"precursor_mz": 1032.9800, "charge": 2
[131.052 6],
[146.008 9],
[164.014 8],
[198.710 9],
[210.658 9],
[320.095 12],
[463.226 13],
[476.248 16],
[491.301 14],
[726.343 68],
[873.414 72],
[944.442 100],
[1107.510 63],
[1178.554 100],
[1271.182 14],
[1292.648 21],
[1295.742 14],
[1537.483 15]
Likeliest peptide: LDTGSNGEIAYAFSYATER - 0.90
Modifications: none
Molecular formula: C90H133N23O33
Intensity explained: 74%
Cleavages seen: 6 of 18
Protein: Protocadherin beta-7 (PCDHB7, Q9Y5E2)
Location: 269-287
Order not fixed by the main ion series: L1-I9, S14-Y15, A16-R19
Fragment assignments:
[131.052 6] [n/a],
[146.008 9] [n/a],
[164.014 8] [n/a],
[198.710 9] [n/a],
[210.658 9] [n/a],
[320.095 12] [n/a],
[463.226 13] [n/a],
[476.248 16] [y(4)],
[491.301 14] [n/a],
[726.343 68] [y(6)],
[873.414 72] [y(7)],
[944.442 100] [y(8)],
[1107.510 63] [y(9)],
[1178.554 100] [y(10)],
[1271.182 14] [n/a],
[1292.648 21] [n/a],
[1295.742 14] [n/a],
[1537.483 15] [n/a]

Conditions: The sample material stems from Homo sapiens. Fragmentation technique: HCD.